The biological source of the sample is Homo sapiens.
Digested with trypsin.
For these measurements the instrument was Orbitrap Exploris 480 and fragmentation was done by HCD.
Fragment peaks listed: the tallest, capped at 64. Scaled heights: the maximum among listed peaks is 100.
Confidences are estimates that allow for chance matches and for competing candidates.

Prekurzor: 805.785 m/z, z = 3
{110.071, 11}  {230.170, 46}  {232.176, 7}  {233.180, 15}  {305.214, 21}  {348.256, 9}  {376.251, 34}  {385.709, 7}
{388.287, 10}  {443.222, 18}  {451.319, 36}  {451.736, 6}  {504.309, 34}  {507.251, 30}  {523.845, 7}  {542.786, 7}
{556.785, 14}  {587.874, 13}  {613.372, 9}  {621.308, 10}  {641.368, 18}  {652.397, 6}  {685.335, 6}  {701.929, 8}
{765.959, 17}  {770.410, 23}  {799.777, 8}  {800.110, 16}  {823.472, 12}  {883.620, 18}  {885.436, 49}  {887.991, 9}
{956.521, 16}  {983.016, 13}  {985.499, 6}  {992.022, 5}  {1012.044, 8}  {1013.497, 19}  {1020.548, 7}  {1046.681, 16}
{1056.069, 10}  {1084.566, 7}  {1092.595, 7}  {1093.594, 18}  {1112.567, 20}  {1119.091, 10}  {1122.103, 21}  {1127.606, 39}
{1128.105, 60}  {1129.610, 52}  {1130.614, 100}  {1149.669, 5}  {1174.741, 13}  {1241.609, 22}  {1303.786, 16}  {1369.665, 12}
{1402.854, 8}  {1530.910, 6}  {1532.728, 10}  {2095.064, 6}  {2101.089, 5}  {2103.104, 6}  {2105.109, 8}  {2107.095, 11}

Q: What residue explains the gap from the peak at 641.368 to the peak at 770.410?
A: Between the peaks lies a gap of 129.042, matching glutamate (E), for which the residue mass is 129.043.

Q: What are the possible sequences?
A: (+304.21)-AQHEDQVEQYK(+304.21)K(+304.21) [0.99]

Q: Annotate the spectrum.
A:
m/z 451.32: y1
m/z 883.62: y2
m/z 1046.68: y3
m/z 523.85: y3²⁺
m/z 1174.74: y4
m/z 587.87: y4²⁺
m/z 1303.79: y5
m/z 652.40: y5²⁺
m/z 1402.85: y6
m/z 701.93: y6²⁺
m/z 1530.91: y7
m/z 765.96: y7²⁺
m/z 823.47: y8²⁺
m/z 887.99: y9²⁺
m/z 956.52: y10²⁺
m/z 1020.55: y11²⁺
m/z 376.25: b1
m/z 504.31: b2
m/z 641.37: b3
m/z 770.41: b4
m/z 385.71: b4²⁺
m/z 885.44: b5
m/z 443.22: b5²⁺
m/z 1013.50: b6
m/z 507.25: b6²⁺
m/z 1112.57: b7
m/z 556.79: b7²⁺
m/z 1241.61: b8
m/z 621.31: b8²⁺
m/z 1369.67: b9
m/z 685.34: b9²⁺
m/z 1532.73: b10
m/z 983.02: b11²⁺
m/z 1012.04: y11-NH3²⁺
m/z 348.26: a1
m/z 613.37: a3
m/z 985.50: a6
m/z 1084.57: a7
m/z 799.78: precursor-H2O³⁺
m/z 800.11: precursor-NH3³⁺
m/z 110.07: immonium H
m/z 305.21: intact tag

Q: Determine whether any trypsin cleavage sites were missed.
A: Uncut after K11; total 1.

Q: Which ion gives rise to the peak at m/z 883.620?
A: The peak at m/z 883.620 is the ion y2, which here means the last 2 residues (KK), charge 1+.

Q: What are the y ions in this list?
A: y1, y2, y3, y4, y5, y6, y7, y8, y9, y10 and y11.

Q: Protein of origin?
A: Prelamin-A/C (LMNA, P02545), residues 250 to 261.